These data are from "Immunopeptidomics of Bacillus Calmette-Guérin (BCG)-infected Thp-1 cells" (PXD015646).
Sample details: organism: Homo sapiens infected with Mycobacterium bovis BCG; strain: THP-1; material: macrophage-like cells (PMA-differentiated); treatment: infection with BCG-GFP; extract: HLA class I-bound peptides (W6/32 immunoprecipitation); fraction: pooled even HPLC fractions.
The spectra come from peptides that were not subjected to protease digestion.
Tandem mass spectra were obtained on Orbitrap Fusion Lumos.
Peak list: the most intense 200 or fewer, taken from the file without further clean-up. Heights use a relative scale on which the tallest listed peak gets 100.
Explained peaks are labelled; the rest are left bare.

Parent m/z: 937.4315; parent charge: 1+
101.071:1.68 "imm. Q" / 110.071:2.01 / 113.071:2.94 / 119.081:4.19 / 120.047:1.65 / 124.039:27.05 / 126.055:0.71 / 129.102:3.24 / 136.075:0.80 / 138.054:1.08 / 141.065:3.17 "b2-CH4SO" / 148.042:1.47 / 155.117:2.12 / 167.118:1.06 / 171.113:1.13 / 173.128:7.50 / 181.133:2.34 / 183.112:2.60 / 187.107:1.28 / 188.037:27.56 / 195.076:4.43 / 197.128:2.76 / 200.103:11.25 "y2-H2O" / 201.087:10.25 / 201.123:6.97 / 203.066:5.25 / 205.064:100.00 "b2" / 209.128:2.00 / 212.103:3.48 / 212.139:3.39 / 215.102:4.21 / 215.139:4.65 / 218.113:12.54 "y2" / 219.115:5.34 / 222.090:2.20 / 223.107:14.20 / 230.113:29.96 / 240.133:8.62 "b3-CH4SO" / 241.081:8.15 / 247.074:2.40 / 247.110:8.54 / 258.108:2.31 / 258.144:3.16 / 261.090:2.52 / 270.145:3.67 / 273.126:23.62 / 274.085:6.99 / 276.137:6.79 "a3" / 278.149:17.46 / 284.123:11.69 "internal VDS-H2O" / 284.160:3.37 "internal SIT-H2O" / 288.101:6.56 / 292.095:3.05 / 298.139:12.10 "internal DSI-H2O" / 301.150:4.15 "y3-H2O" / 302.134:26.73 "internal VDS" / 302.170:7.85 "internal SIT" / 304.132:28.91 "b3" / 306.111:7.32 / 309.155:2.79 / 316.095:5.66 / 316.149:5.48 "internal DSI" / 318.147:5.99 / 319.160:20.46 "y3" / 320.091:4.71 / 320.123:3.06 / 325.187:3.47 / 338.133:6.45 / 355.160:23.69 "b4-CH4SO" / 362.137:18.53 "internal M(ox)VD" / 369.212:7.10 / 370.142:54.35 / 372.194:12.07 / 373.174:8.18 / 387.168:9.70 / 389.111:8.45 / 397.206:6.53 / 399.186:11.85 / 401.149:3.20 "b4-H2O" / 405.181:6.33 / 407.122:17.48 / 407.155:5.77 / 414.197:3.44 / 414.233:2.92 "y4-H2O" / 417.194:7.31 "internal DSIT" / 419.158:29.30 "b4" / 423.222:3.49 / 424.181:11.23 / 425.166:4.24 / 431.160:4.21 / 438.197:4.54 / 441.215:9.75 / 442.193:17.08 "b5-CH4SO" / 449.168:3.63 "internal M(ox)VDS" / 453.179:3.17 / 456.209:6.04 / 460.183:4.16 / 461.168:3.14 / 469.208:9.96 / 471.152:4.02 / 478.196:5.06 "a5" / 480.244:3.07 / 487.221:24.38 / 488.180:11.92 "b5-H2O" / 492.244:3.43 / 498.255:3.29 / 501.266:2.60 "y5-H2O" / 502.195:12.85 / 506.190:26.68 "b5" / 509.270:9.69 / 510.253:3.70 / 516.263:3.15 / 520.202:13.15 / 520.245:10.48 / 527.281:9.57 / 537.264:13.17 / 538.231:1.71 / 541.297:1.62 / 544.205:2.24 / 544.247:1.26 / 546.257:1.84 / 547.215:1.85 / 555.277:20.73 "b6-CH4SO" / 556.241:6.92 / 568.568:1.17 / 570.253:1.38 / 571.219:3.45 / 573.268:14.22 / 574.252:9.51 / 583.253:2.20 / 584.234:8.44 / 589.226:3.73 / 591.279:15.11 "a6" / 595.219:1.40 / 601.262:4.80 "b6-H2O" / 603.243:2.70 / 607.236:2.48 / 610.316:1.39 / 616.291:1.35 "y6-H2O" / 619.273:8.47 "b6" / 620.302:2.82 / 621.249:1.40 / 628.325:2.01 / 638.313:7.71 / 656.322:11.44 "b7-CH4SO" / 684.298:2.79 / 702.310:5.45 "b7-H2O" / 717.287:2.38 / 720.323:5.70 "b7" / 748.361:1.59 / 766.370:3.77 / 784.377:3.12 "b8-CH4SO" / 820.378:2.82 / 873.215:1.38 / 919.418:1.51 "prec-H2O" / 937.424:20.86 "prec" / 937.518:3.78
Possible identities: {"GM(ox)VDSITQA": "99%"}
Mods: oxidation on M2
Calculated mass: 936.4222 Da
Precursor mass error: +2.1 ppm
Measured neutral mass: 936.424 Da
Stretches of unproven order: G1-M2, Q8-A9